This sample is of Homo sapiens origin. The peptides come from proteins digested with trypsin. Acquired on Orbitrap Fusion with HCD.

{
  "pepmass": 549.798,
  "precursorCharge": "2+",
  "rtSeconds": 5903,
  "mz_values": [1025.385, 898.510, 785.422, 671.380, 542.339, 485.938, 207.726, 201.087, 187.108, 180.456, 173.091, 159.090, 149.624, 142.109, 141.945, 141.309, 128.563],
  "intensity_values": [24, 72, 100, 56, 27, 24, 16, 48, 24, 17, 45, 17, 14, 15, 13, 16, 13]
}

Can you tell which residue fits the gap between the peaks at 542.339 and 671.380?
The spacing of 129.041 matches glutamate (E), whose residue mass is 129.043.

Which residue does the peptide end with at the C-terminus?
That is arginine (R).

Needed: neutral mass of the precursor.
It is 1097.581 Da, since (m/z − 1.00728) × 2 gives that value.

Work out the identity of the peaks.
y4: 542.339
y5: 671.380
y6: 785.422
y7: 898.510
b2: 201.087
a2: 173.091

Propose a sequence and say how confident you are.
AELNEFLTR[+6.0201] [confident]

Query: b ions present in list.
b2.

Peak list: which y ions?
y4, y5, y6 and y7.

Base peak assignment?
The ion observed at m/z 785.422 is y6. It represents the last 6 residues (NEFLTR), charge 1+.

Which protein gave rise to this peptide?
Small ribosomal subunit protein uS3 (RPS3, P23396), residues 19 to 27.